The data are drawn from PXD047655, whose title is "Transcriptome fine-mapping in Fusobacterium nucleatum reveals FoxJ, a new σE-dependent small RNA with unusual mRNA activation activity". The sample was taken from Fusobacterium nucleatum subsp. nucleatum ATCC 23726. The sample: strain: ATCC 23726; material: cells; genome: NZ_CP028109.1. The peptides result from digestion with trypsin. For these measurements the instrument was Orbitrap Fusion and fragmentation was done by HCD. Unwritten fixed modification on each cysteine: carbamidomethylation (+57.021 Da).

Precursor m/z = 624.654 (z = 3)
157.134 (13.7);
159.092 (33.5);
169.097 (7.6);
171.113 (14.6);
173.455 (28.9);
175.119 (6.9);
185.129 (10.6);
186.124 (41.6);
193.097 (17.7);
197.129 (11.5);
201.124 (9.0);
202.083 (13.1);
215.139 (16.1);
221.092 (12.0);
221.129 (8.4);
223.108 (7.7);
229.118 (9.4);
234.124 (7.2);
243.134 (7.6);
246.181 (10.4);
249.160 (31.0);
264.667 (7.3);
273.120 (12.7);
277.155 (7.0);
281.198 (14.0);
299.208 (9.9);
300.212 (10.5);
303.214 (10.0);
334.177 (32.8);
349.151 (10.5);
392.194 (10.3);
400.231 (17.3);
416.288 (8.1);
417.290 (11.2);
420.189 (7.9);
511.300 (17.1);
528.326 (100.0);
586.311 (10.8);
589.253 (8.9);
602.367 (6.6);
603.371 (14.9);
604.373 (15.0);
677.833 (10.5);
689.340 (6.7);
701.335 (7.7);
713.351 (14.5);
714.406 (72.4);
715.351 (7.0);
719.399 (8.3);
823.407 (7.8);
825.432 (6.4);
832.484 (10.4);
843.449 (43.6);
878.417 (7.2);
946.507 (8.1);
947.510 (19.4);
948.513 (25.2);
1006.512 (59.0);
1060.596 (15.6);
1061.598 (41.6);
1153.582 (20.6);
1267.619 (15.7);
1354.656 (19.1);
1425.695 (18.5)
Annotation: 157.134 = IA-CO internal, 159.092 = imm. W, 171.113 = b2, 185.129 = IA internal, 193.097 = GY-CO internal, 202.083 = SN internal, 221.092 = GY internal, 249.160 = YI-CO internal, 264.667 = y4 2+, 273.120 = ASN internal, 277.155 = YI internal, 303.214 = y2, 334.177 = b3, 349.151 = SNF internal, 420.189 = ASNF internal, 511.300 = y4-NH3, 528.326 = y4, 677.833 = y10 2+, 713.351 = y11 2+, 714.406 = y5, 825.432 = y6-H2O, 843.449 = y6, 1006.512 = y7, 1153.582 = y8, 1267.619 = y9, 1354.656 = y10, 1425.695 = y11
Candidates, best first:
#1 LGYIASNFYEWPQRK (99%)
Modified residues: none; Molecular formula: C89H126N22O23; Share of listed intensity explained: 57%; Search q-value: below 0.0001; Observed mass: 1870.940 Da; Order not shown by the fragments: L1-G2, P12-Q13, R14-K15